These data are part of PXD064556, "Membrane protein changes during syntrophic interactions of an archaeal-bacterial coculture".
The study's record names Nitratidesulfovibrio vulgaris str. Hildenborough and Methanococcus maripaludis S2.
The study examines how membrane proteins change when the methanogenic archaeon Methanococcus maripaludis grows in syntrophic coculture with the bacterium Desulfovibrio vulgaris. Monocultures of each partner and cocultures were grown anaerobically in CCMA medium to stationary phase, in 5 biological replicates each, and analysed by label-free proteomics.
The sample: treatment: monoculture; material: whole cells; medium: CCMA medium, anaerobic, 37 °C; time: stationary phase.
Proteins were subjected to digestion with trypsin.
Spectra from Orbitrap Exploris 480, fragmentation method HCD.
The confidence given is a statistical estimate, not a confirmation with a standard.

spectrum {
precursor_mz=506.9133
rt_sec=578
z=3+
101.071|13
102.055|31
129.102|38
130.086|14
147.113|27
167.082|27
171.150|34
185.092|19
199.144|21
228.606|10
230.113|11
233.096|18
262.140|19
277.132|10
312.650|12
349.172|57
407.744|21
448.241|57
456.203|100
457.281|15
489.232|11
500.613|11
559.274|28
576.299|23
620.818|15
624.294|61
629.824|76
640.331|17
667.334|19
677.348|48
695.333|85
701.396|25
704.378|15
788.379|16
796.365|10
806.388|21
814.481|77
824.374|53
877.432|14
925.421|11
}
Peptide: EMGRPAAETQVSDK - firm, 99%
Chemical formula: C61H103N19O24S; Theoretical neutral mass: 1517.7144 Da; Error: +2.4 ppm; Explained intensity: 66%; Backbone bonds with an ion: 9 of 13; Source protein: Small ribosomal subunit protein eS8 (rps8e, P61300); Species: Methanococcus maripaludis; Neutral mass: 1517.718 Da; Stretches of unproven order: E1-M2, G3-A6
Fragment ions: y1 +K at 147.113; y2 +D at 262.140; y3 +S at 349.172; y4 +V at 448.241; y5 +Q at 576.299; y6 +T at 677.348; y7 +E at 806.388; y8 +A at 877.432; y12²⁺ at 629.824; y1-H2O at 129.102; y1-NH3 at 130.086; y5-NH3 at 559.274; y7-H2O at 788.379; y12-H2O²⁺ at 620.818; b4-H2O at 456.203; b4-H2O²⁺ at 228.606; b5-H2O²⁺ at 277.132; b6-H2O at 624.294; b6-H2O²⁺ at 312.650; b8-H2O at 824.374; b9-H2O at 925.421; a1 at 102.055; a2 at 233.096; internal TQ at 230.113; imm. Q at 101.071